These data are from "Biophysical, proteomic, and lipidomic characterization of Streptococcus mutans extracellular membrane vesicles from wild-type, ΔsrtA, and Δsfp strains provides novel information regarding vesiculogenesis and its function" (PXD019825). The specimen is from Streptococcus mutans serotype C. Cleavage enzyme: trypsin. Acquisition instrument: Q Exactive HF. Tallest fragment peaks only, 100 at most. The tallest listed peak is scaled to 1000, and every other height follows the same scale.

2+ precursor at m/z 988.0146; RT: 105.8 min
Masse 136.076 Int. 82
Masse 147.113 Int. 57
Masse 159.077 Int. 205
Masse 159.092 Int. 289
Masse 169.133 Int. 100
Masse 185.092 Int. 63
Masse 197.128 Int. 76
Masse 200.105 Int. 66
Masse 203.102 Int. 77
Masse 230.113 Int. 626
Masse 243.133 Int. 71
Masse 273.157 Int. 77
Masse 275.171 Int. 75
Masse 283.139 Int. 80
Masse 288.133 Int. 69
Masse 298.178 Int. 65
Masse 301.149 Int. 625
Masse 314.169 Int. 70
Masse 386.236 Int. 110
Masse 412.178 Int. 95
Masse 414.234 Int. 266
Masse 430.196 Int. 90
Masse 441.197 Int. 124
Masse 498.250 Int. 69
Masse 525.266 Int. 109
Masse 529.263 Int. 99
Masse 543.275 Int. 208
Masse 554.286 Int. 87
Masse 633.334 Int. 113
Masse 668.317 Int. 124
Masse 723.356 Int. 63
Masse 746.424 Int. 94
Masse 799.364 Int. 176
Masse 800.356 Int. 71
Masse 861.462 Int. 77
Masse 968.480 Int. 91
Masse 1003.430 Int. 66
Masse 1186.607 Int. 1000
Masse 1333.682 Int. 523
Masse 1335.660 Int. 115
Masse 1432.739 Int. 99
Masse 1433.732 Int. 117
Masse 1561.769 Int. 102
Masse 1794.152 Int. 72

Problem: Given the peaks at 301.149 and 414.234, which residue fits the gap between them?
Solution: The distance between the peaks is 113.085, which fits the residue mass of leucine or isoleucine (L/I), 113.084.

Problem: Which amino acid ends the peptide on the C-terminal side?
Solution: K (lysine).

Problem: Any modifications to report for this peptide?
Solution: No.

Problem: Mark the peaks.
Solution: 1186.607 y10; 230.113 b3; 301.149 b4; 1333.682 y11; 414.234 b5; 543.275 b6; 159.077 b2; 441.197 internal PVED; 1433.732 y12 13C; 633.334 y5; 386.236 a5; 525.266 b6-H2O; 1561.769 y13; 169.133 internal PV-CO; 1432.739 y12; 746.424 y6; 283.139 b4-H2O; 273.157 a4; 861.462 y7; 197.128 internal PV; 275.171 y2; 243.133 internal IE; 314.169 internal AIE; 147.113 y1

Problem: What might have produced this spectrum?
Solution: TGAAIEVFPVEDLNMIQK [confident, 99%]

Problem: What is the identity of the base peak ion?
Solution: m/z 1186.607 is y10: the last 10 residues (PVEDLNMIQK), charge 1+.

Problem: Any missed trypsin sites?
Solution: Missed cleavages: none.

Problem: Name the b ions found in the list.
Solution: b2, b3, b4, b5 and b6.